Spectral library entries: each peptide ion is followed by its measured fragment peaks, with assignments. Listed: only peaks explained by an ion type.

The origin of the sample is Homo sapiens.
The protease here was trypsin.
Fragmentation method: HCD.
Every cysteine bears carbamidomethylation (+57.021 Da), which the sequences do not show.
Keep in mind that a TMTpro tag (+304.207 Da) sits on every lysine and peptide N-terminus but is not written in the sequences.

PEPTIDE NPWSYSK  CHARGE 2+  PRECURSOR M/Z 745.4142
136.075(20) Imm-Y;
159.091(9) Imm-W;
305.215(44) whole tag;
391.263(24) a1;
419.258(100) b1;
451.321(59) y1;
516.310(14) b2;
538.352(40) y2;
674.395(19) a3;
701.414(30) y3;
702.387(17) b3;
761.428(8) a4;
788.447(49) y4;
789.425(23) b4;
934.472(10) b5-18;
952.487(10) b5;
1071.577(68) y6
Estimated confidence: 90%

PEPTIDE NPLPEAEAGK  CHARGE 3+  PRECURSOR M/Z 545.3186
173.092(4) int. EA-28;
183.076(2) int. EA-18;
199.107(13) int. PE-28;
201.087(6) int. EA;
226.163(2) y1(2+);
227.102(28) int. PE;
254.675(3) y2(2+);
298.139(18) int. PEA;
305.214(7) whole tag;
391.262(3) a1;
419.258(100) b1;
427.182(10) int. PEAE;
451.320(11) y1;
498.216(2) int. PEAEA;
503.279(2) y7(2+);
508.341(41) y2;
516.310(15) b2;
579.378(26) y3;
601.399(17) a3;
629.394(55) b3;
690.411(2) y4-18;
708.420(8) y4;
779.457(9) y5;
855.489(4) b5;
890.486(1) y6-18;
908.500(3) y6;
926.527(2) b6;
987.539(1) y7-18;
1005.552(9) y7
Estimated confidence: 99%

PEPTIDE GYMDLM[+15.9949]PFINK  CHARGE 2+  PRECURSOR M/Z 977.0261
120.081(100) Imm-F;
136.076(11) Imm-Y;
305.215(25) whole tag;
362.237(14) b1;
451.321(32) y1;
497.305(11) a2;
525.299(21) b2;
565.364(34) y2;
628.346(6) a3;
656.341(13) b3;
678.447(17) y3;
771.367(72) b4;
856.456(10) a5;
884.451(39) b5;
922.568(54) y5;
945.027(25) precursor-64(2+);
967.488(37) b6-64;
1005.604(13) y6-64;
1031.486(16) b6;
1118.693(8) y7-64;
1211.612(8) b8-64
Estimated confidence: 99%